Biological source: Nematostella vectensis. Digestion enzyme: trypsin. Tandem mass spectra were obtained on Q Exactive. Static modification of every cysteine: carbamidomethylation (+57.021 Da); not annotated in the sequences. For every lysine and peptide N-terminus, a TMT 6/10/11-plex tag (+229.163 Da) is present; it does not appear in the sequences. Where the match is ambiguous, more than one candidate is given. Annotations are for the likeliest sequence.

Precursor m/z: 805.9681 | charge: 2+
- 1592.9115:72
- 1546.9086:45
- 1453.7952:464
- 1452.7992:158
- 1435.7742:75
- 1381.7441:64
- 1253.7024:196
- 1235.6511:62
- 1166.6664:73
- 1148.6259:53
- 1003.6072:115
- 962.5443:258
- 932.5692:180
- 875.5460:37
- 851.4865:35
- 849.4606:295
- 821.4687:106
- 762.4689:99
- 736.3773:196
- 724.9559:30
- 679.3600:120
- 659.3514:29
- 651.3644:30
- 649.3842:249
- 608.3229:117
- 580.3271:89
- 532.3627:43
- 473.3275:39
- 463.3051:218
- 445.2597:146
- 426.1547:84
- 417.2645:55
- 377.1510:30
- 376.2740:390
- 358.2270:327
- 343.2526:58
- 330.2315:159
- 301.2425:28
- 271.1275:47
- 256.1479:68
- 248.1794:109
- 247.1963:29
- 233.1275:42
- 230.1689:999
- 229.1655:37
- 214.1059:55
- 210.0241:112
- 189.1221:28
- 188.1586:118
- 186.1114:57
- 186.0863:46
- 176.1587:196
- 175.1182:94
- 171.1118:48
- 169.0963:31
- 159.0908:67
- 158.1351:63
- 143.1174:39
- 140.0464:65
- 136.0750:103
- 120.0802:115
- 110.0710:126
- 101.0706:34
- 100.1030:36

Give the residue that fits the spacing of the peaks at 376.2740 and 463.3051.
Difference 87.0311, in line with serine (S) (residue mass 87.0320).

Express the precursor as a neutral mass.
Taking the proton mass 1.00728 off the m/z and then multiplying by 2 gives 1609.922 Da.

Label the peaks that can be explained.
y1 at 376.2740 | y2 at 463.3051 | y3 at 649.3842 | y4 at 762.4689 | y5 at 875.5460 | y6 at 932.5692 | y7 at 1003.6072 | y8 at 1166.6664 | y9 at 1253.7024 | b1 at 358.2270 | b2 at 445.2597 | b3 at 608.3229 | b4 at 679.3600 | b5 at 736.3773 | b6 at 849.4606 | b7 at 962.5443 | b8 at 1148.6259 | b9 at 1235.6511 | a1 at 330.2315 | a2 at 417.2645 | a3 at 580.3271 | a4 at 651.3644 | a6 at 821.4687 | internal-GL-28 at 143.1174 | internal-GL at 171.1118 | imm. Q at 101.0706 | imm. Y at 136.0750 | imm. W at 159.0908 | cleaved tag at 230.1689

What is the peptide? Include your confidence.
QSYAGLLWSK 99%

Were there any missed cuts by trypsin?
It has none.

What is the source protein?
Mannosylglycerate hydrolase MGH1-like glycoside hydrolase domain-containing protein (NEMVEDRAFT_v1g199135, A7RM52), residues 482 to 491 (not unique: other genes encoding it, 3).

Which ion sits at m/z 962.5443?
The annotation at m/z 962.5443 is b7, which stands for the first 7 residues (QSYAGLL), charge 1+.